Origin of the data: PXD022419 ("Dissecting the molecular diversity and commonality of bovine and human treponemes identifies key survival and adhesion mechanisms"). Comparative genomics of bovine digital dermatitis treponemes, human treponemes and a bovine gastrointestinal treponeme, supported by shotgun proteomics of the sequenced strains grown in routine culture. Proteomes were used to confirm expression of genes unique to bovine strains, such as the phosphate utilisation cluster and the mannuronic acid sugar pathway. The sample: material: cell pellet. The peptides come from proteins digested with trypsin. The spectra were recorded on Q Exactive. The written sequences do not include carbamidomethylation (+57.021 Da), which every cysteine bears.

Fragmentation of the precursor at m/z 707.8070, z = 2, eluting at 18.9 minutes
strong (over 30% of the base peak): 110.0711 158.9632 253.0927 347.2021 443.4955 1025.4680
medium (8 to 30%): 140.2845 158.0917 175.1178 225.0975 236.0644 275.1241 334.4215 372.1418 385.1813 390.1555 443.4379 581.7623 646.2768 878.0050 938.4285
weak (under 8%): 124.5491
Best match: DHHSQGGSFDTAR, probability 0.90
Chemical formula: C57H83N21O22
Calculated mass: 1413.6022 Da
Explained intensity: 73%
Residues whose order the peaks leave open: D1-H2, Q5-D10, T11-A12
Peak identities:
y1 175.1178
y3 347.2021
y9 938.4285
y10 1025.4680
y11++ 581.7623
b2 253.0927
b3 390.1555
y1-NH3 158.0917
b3-H2O 372.1418
a2 225.0975
HH internal 275.1241
H immonium 110.0711